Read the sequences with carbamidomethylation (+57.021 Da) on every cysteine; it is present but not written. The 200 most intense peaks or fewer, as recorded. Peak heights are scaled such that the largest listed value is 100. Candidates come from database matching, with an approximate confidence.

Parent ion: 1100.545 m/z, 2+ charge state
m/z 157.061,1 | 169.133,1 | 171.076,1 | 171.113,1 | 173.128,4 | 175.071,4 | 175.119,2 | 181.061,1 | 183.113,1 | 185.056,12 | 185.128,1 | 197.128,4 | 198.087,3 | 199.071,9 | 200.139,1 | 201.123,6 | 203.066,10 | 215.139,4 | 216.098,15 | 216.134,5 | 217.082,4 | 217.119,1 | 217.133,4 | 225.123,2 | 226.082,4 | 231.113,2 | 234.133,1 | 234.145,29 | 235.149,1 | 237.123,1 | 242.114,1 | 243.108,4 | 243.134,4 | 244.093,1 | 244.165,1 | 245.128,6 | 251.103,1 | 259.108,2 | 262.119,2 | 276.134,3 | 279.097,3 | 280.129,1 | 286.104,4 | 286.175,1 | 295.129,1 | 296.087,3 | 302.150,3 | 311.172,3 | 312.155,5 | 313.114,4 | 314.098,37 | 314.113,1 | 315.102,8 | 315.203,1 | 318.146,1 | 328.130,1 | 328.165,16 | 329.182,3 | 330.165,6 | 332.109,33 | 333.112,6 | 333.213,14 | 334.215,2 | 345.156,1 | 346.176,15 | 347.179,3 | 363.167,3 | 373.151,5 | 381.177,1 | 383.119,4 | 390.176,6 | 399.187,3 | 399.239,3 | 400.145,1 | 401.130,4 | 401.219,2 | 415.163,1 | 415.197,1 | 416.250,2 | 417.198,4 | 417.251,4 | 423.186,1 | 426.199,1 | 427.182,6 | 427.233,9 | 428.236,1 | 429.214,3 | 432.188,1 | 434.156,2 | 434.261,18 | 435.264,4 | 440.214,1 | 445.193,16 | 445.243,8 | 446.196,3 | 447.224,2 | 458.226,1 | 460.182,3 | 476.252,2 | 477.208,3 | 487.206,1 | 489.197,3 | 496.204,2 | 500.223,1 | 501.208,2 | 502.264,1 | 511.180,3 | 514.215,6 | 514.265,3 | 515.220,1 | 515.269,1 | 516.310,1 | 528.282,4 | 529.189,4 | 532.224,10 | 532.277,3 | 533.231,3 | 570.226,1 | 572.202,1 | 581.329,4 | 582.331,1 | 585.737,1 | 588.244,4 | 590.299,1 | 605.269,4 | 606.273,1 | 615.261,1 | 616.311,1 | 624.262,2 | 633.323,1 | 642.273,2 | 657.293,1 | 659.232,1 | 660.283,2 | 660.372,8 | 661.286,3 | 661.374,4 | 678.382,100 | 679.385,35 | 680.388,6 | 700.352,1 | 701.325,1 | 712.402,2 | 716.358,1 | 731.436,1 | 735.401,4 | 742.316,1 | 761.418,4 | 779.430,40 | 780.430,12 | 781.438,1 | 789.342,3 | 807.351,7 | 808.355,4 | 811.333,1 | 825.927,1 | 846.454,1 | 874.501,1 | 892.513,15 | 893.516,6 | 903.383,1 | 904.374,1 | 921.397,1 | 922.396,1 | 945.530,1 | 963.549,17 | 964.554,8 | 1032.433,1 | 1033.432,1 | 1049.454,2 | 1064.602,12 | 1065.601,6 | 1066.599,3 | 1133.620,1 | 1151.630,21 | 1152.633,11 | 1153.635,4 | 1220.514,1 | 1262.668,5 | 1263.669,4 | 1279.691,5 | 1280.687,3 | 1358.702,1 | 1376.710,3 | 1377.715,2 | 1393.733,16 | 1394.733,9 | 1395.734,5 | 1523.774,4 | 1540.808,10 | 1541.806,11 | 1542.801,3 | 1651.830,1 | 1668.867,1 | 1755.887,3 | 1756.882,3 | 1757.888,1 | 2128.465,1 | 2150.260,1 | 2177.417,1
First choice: DSELSQFNQSTALTPFTVSK
Match confidence: confident
Other contenders: none
Calculated mass: 2199.0695 Da
Explained intensity: 83%
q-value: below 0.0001
Source protein: FAD:protein FMN transferase (VSAL_I0955, B6EIC9)
Position in protein: 84-103
Organism: Aliivibrio salmonicida
Order not fixed by the main ion series: D1-S2, S19-K20
What each peak is: 234.145 = y2, 333.213 = y3, 434.261 = y4, 581.329 = y5, 678.382 = y6, 779.430 = y7, 892.513 = y8, 963.549 = y9, 1064.602 = y10, 1151.630 = y11, 1279.691 = y12, 1393.733 = y13, 1540.808 = y14, 1668.867 = y15, 1755.887 = y16, 203.066 = b2, 332.109 = b3, 445.193 = b4, 532.224 = b5, 660.283 = b6, 807.351 = b7, 921.397 = b8, 1049.454 = b9, 216.134 = y2-18, 217.119 = y2-17, 315.203 = y3-18, 416.250 = y4-18, 660.372 = y6-18, 761.418 = y7-18, 874.501 = y8-18, 1133.620 = y11-18, 1262.668 = y12-17, 1376.710 = y13-17, 1523.774 = y14-17, 1651.830 = y15-17, 825.927 = y15-18^2, 185.056 = b2-18, 314.098 = b3-18, 427.182 = b4-18, 514.215 = b5-18, 642.273 = b6-18, 789.342 = b7-18, 903.383 = b8-18, 904.374 = b8-17, 1032.433 = b9-17, 1220.514 = b11-17, 175.071 = a2, 417.198 = a4, 173.128 = int. LS-28, 183.113 = int. LS-18, 185.128 = int. AL, 197.128 = int. LT-18, 198.087 = int. SQ-18, 199.071 = int. SE-18, 201.123 = int. LS, 215.139 = int. LT, 216.098 = int. SQ, 217.082 = int. SE, 217.133 = int. PF-28, 225.123 = int. EL-18, 243.108 = int. NQ, 243.134 = int. EL, 245.128 = int. PF, 262.119 = int. FN, 276.134 = int. QF, 286.175 = int. TAL, 311.172 = int. LSQ-18, 312.155 = int. SEL-18, 328.165 = int. TPF-18, 329.182 = int. LSQ, 330.165 = int. SEL, 345.156 = int. SQF-18, 346.176 = int. TPF, 363.167 = int. SQF, 390.176 = int. QFN, 445.243 = int. PFTV, 447.224 = int. TPFT, 458.226 = int. ELSQ, 476.252 = int. LSQF, 477.208 = int. SQFN, 532.277 = int. PFTVS, 235.149 = y2 iso1, 315.102 = b3-18 iso1, 333.112 = b3 iso1, 334.215 = y3 iso1, 347.179 = int. TPF iso1, 435.264 = y4 iso1, 446.196 = b4 iso1, 515.220 = b5-18 iso1, 533.231 = b5 iso1, 582.331 = y5 iso1, 661.374 = y6-18 iso1, 679.385 = y6 iso1, 680.388 = y6 iso2, 780.430 = y7 iso1, 781.438 = y7 iso2, 808.355 = b7 iso1, 893.516 = y8 iso1, 922.396 = b8 iso1, 964.554 = y9 iso1, 1033.432 = b9-17 iso1, 1065.601 = y10 iso1, 1066.599 = y10 iso2, 1152.633 = y11 iso1, 1153.635 = y11 iso2, 1263.669 = y12-17 iso1, 1280.687 = y12 iso1, 1377.715 = y13-17 iso1, 1394.733 = y13 iso1, 1395.734 = y13 iso2, 1541.806 = y14 iso1, 1542.801 = y14 iso2, 1756.882 = y16 iso1, 1757.888 = y16 iso2

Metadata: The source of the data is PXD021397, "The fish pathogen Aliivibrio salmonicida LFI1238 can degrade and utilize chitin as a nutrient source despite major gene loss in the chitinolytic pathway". The biological source of the sample is Aliivibrio salmonicida LFI1238. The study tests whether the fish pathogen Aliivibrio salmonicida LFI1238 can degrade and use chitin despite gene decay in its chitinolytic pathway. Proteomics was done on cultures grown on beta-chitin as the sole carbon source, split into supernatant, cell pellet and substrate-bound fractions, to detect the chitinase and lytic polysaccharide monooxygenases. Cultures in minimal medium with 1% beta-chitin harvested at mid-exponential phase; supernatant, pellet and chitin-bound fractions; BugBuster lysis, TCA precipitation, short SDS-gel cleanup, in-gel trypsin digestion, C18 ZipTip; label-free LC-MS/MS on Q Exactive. The digestion used trypsin. Instrument used: Q Exactive. Fragmentation used: HCD.